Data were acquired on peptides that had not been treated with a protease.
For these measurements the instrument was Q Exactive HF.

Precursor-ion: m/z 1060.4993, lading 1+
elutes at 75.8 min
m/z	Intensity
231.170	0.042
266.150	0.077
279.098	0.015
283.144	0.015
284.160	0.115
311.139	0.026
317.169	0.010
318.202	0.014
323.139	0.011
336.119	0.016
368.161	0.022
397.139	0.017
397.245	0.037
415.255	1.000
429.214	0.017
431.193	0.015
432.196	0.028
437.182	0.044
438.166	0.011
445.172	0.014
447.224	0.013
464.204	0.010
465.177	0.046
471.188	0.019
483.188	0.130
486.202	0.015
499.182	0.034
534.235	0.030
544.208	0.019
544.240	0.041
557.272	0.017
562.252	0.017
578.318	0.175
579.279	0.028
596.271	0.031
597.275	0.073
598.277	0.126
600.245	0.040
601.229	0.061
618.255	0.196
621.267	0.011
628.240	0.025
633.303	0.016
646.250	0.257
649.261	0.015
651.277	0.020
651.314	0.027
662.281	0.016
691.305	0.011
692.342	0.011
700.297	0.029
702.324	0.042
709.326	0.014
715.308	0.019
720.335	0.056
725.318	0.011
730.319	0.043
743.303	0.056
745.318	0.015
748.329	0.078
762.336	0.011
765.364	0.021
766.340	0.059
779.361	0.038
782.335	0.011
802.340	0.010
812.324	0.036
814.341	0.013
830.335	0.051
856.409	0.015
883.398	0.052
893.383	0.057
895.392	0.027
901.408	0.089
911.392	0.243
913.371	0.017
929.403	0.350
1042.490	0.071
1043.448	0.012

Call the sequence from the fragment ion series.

The 1+ precursor at m/z 1060.4993 corresponds to a neutral mass of 1059.492 Da.

With water plus a proton (19.018) as the starting point, the y ladder from the C-terminus reads:
y2 231.170: +212.152 = tentatively L/I + V, order unknown
y3 318.202: +87.032 = S
y4 415.255: +97.053 = P
y5 578.318: +163.063 = Y
y7 856.409: +278.091 = tentatively D + Y, or F + M, or M + M(+15.99), order unknown
MH+ exceeds the last y ion by 204.09, corresponding to tentatively F + G, order unknown

Here is the b series, read from the N-terminus and starting from a proton (1.007):
b? 368.161: +367.154 = an open gap
b? 483.188: +115.027 = D
b? 646.250: +163.062 = Y
b? 743.303: +97.053 = P
b? 830.335: +87.032 = S
b? 929.403: +99.068 = V
From the last b ion to the whole peptide (MH+, less water): 113.09 = L/I

Between the cleavages of b 368.161 and y 856.409, by the precursor mass: 163.06 = Y

Together the steps give [204.09 Da]YDYPSVL, with each open stretch written as its mass. Mass does not tell L from I, so L stands for either.

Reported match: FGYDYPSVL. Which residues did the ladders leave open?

Gap 204.09 -> FG (204.090)
The peptide's calculated mass is 1059.491 Da.

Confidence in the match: almost certain, 99%
Peaks accounted for: 415.255 y4+, 929.403 b8+, 646.250 b5+, 911.392 b8-H2O+, 618.255 a5+, 578.318 y5+, 483.188 b4+, 284.160 internal-PSV, 901.408 a8+, 266.150 internal-PSV-H2O, 1042.490 p-H2O+, 743.303 b6+, 830.335 b7+, 465.177 b4-H2O+, 231.170 y2+, 397.245 y4-H2O+, 812.324 b7-H2O+, 499.182 internal-GYDY, 628.240 b5-H2O+, 368.161 b3+, 715.308 a6+, 336.119 internal-GYD, 856.409 y7+, 279.098 internal-YD, 318.202 y3+, 447.224 internal-YPSV, 802.340 a7+